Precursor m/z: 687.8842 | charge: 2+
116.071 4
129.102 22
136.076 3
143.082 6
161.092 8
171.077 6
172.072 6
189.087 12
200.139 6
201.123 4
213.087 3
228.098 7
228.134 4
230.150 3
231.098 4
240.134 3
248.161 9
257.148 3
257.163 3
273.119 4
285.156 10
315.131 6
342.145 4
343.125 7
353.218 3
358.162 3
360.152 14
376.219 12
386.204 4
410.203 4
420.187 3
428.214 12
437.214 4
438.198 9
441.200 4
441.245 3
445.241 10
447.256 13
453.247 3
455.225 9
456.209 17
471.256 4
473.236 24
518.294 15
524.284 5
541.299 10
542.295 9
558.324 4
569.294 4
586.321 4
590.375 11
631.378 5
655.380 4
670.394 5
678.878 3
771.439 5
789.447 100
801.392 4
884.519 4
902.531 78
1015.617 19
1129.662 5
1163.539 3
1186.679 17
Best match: STGNLITGLAAGAKT
Reliability: 0.99
Runners-up: nothing close
PTMs: none
Explained intensity: 76%
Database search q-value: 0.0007
Protein match: Carbamoyl-phosphate synthase [ammonia], mitochondrial (CPS1, P31327)
Neutral mass: 1373.754 Da
Residues whose order the peaks leave open: S1-T2, T7-G8, G12-A13, K14-T15
Peak identities: 143.08 (int. AA); 161.09 (a2); 171.08 (b2-H2O); 172.07 (int. GN); 189.09 (b2); 200.14 (int. AK); 228.10 (b3-H2O); 228.13 (int. NL); 230.15 (y2-H2O); 248.16 (y2); 257.16 (int. GAK); 273.12 (int. TGN); 285.16 (int. GNL); 342.15 (b4-H2O); 343.13 (b4-NH3); 360.15 (b4); 376.22 (y4); 386.20 (int. TGNL); 445.24 (a5); 447.26 (y5); 455.23 (b5-H2O); 456.21 (b5-NH3); 473.24 (b5); 518.29 (y6); 558.32 (a6); 569.29 (b6-NH3); 586.32 (b6); 631.38 (y7); 670.39 (y8-H2O); 678.88 (prec-H2O^2+); 771.44 (y9-H2O); 789.45 (y9); 884.52 (y10-H2O); 902.53 (y10); 1015.62 (y11); 1129.66 (y12); 1186.68 (y13)

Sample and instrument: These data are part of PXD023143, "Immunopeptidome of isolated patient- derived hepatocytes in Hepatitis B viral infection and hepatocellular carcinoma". Sample from Homo sapiens. Experimental condition: extract: HLA-I bound peptides (immunoprecipitation). The spectra come from peptides that were not subjected to protease digestion. Instrument = Orbitrap Fusion Lumos; fragmentation = HCD.